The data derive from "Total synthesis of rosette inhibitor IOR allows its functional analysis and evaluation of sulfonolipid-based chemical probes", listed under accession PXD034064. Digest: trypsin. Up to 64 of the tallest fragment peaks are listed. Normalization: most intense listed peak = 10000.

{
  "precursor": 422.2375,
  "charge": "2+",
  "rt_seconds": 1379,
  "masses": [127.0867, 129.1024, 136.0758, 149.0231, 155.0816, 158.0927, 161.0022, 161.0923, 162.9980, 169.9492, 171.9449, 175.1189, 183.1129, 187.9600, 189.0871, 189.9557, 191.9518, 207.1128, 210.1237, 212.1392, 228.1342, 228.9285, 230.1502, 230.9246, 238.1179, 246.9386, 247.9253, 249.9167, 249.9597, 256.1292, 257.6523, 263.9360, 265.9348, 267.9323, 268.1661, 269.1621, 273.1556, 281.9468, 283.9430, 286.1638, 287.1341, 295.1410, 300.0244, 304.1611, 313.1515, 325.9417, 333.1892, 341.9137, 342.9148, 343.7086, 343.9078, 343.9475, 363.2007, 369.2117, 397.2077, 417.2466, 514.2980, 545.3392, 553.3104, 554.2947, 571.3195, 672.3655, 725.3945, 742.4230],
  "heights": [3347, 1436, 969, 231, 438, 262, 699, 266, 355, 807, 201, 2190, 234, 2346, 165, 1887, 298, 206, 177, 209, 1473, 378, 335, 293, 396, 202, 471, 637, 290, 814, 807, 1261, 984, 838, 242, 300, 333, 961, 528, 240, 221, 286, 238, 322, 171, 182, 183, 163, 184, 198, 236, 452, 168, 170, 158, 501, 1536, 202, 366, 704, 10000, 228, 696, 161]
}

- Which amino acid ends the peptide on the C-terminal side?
  Arginine, written R.

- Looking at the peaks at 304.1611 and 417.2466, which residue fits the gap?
  A gap of 113.0855 fits leucine or isoleucine (L/I), residue mass 113.0841.

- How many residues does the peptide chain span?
  It contains 7 residues.

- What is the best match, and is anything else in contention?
  TK[+43.0058]GPLER (prob. 0.90)

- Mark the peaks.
  127.0867 = internal GP-CO, 155.0816 = internal GP, 158.0927 = y1-NH3, 175.1189 = y1, 256.1292 = b2-NH3, 257.6523 = y4++, 268.1661 = internal GPL, 273.1556 = b2, 286.1638 = y5++, 287.1341 = y2-NH3, 304.1611 = y2, 313.1515 = b3-NH3, 363.2007 = y6-NH3++, 397.2077 = internal GPLE, 417.2466 = y3, 514.2980 = y4, 553.3104 = y5-H2O, 554.2947 = y5-NH3, 571.3195 = y5, 725.3945 = y6-NH3, 742.4230 = y6

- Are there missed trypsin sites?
  Zero.